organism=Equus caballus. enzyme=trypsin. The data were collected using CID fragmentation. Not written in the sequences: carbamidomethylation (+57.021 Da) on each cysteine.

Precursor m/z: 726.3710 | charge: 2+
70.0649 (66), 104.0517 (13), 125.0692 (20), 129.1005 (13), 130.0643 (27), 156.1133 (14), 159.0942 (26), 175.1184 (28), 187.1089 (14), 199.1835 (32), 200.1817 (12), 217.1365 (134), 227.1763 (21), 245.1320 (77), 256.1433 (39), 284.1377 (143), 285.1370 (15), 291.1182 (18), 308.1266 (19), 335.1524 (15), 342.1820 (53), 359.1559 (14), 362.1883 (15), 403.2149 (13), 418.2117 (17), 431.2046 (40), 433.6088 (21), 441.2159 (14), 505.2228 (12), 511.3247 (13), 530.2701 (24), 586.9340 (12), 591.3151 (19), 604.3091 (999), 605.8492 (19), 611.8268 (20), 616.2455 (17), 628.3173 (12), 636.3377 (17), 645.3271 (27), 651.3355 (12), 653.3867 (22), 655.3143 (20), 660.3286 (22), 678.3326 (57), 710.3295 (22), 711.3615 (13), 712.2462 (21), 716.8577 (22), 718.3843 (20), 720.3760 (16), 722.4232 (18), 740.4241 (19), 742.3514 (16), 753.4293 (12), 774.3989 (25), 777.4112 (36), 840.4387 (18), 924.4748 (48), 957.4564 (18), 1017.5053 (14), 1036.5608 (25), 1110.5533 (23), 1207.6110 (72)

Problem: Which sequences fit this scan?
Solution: MIPWFVSDTTVR
Confidence in the match: almost certain

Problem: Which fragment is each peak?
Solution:
- 604.3091: y10(2+)
- 284.1377: internal PW
- 217.1365: a2
- 245.1320: b2
- 1207.6110: y10
- 70.0649: Imm-P
- 678.3326: y6
- 342.1820: b3
- 924.4748: y8
- 431.2046: internal PWF
- 256.1433: internal PW-CO
- 777.4112: y7
- 175.1184: y1
- 159.0942: Imm-W
- 774.3989: b6
- 1110.5533: y9
- 660.3286: y6-H2O
- 591.3151: y5
- 187.1089: internal VS
- 104.0517: Imm-M